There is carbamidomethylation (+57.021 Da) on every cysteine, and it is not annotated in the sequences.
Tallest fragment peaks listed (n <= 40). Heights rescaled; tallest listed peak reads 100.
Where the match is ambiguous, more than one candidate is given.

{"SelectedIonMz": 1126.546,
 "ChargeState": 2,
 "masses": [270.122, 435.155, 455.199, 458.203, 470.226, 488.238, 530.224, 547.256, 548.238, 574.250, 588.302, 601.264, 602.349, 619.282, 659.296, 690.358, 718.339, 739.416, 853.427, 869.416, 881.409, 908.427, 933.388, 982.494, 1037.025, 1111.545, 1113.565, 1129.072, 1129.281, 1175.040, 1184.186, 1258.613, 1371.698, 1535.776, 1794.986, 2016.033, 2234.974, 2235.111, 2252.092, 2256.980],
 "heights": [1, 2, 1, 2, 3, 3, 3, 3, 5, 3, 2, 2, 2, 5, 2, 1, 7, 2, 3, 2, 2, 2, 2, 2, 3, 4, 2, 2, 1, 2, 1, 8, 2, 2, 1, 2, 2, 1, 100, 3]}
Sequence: MSDTLAVYIFEENHVVQEK (0.99)
Modified residues: none; Matched intensity: 75%; Bond coverage: 10 of 18; Protein match: MAM domain-containing protein 2 (MAMDC2, Q7Z304); Residues: 424-442; Neutral mass: 2251.077 Da; Residues the ladder does not order: M1-T4, E12-N13, V15-K19
Explained peaks:
b4: 435.155
b5-H2O: 530.224
b5: 548.238
b6-H2O: 601.264
y5: 602.349
b6: 619.282
b7: 718.339
y6: 739.416
b8: 881.409
y8: 982.494
y9: 1111.545
y10: 1258.613
y11: 1371.698
y17-H2O: 2016.033
precursor: 2252.092

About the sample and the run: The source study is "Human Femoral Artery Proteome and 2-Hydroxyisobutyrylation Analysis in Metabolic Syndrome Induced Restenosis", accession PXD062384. Taxon: Homo sapiens. The study examines how metabolic syndrome relates to restenosis after stenting in peripheral arterial disease, profiling the proteome and lysine 2-hydroxyisobutyrylation (Khib) in human femoral artery tissue. Whole-proteome and Khib-modified peptide analyses were performed on restenotic vessels from patients with and without metabolic syndrome. The proteins were cleaved with trypsin. Data acquired on timsTOF Pro. Peaks come from MaxQuant's processed lists, in which most multiply charged fragments are given as 1+.